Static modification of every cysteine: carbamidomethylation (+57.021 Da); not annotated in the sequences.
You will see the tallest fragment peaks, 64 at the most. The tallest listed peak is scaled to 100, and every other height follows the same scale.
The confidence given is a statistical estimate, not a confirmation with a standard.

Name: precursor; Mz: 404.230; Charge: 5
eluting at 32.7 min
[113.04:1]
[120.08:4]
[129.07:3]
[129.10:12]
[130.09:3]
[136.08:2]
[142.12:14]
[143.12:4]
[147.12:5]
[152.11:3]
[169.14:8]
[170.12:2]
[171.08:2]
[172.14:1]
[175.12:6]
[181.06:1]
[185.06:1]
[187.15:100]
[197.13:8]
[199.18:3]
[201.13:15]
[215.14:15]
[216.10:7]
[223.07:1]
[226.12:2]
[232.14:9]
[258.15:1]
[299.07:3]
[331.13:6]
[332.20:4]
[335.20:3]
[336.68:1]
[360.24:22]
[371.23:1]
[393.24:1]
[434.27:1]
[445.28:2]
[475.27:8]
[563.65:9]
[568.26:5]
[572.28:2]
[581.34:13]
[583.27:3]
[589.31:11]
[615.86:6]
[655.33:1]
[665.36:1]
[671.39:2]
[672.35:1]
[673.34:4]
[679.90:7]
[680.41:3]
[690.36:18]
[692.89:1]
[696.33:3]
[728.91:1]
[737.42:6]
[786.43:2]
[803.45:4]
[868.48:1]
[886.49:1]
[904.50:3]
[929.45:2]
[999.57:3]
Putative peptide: [Acetyl]-DKSTGKVNKITITNDKGR - firm, 99%
Mods: acetylation on the N-terminus
Molecular formula: C84H149N27O30
Intensity explained: 27%
Organism: Homo sapiens
What each peak is: 360.24 = y3, 690.36 = y6, 589.31 = y5, 232.14 = y2, 475.27 = y4, 679.90 = y12^2, 175.12 = y1, 331.13 = int. TND, 673.34 = y6-NH3, 803.45 = y7, 999.57 = y9-H2O, 904.50 = y8, 671.39 = y12-NH3^2, 886.49 = y8-H2O, 258.15 = a2, 336.68 = y6-H2O^2, 672.35 = y6-H2O

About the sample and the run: Source organism: Homo sapiens. Acquired with HCD fragmentation.